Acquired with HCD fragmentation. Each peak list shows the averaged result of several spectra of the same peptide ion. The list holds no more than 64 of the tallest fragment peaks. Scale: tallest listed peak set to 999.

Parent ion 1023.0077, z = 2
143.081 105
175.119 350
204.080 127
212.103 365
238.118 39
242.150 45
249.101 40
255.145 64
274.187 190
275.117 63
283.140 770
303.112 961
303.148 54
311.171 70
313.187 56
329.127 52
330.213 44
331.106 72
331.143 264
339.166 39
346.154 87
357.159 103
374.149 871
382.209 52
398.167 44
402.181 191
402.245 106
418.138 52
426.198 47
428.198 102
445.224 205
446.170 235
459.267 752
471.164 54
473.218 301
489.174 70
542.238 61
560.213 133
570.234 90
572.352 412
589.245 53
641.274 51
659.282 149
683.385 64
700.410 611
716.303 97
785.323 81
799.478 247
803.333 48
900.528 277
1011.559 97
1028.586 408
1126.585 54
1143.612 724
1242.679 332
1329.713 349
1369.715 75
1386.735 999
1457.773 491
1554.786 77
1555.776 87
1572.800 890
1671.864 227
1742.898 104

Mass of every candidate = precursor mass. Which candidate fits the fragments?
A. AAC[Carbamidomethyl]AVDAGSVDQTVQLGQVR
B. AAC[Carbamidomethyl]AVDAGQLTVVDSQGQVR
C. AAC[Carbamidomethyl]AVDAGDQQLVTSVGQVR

Answer: A, AAC[Carbamidomethyl]AVDAGSVDQTVQLGQVR. b and y ions matched in the spectrum: 24 for A, 16 for B and 16 for C.

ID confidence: 0.99
Peak identities: 175.119 y1, 274.187 y2, 402.245 y3, 459.267 y4, 572.352 y5, 700.410 y6, 799.478 y7, 900.528 y8, 1028.586 y9, 1143.612 y10, 1242.679 y11, 1329.713 y12, 1386.735 y13, 1457.773 y14, 1572.800 y15, 1671.864 y16, 1742.898 y17, 143.081 b2, 303.112 b3, 374.149 b4, 473.218 b5, 659.282 b7, 716.303 b8, 803.333 b9, 683.385 y6-NH3, 1011.559 y9-NH3, 1126.585 y10-NH3, 1369.715 y13-NH3, 1554.786 y15-H2O, 1555.776 y15-NH3, 570.234 b6-H2O, 641.274 b7-H2O, 785.323 b9-H2O, 275.117 a3, 346.154 a4, 445.224 a5, 242.150 internal-QL, 331.143 internal-C[Carbamidomethyl]AV, 402.181 internal-AC[Carbamidomethyl]AV, 446.170 internal-C[Carbamidomethyl]AVD